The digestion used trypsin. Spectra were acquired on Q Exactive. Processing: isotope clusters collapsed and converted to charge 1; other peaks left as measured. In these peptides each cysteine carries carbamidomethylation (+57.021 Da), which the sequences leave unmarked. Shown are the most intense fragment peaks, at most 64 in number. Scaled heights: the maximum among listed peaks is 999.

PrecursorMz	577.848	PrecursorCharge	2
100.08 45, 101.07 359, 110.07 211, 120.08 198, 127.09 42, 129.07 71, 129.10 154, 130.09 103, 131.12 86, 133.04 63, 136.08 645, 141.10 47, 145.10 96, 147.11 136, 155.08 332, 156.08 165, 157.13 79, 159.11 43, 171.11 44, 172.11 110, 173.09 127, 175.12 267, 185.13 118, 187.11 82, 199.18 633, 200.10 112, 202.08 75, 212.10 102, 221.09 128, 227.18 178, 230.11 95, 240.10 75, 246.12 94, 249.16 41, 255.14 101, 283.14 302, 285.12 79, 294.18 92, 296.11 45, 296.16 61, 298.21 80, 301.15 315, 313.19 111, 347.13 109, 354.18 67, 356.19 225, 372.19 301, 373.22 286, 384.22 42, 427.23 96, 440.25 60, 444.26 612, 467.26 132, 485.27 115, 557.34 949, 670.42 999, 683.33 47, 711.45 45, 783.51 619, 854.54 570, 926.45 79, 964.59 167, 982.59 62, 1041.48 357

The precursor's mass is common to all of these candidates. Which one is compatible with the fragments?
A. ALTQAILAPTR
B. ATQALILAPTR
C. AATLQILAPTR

It's B: ATQALILAPTR.

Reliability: 99%
What each peak is: 175.12: y1, 373.22: y3, 444.26: y4, 557.34: y5, 670.42: y6, 783.51: y7, 854.54: y8, 173.09: b2, 301.15: b3, 372.19: b4, 485.27: b5, 356.19: y3-17, 427.23: y4-17, 964.59: y9-18, 155.08: b2-18, 283.14: b3-18, 354.18: b4-18, 467.26: b5-18, 145.10: a2, 157.13: internal AL-28, 172.11: internal QA-28, 185.13: internal AL, 199.18: internal LI-28, 200.10: internal QA, 212.10: internal TQ-18, 227.18: internal LI, 230.11: internal TQ, 298.21: internal ALI, 313.19: internal QAL, 101.07: imm. Q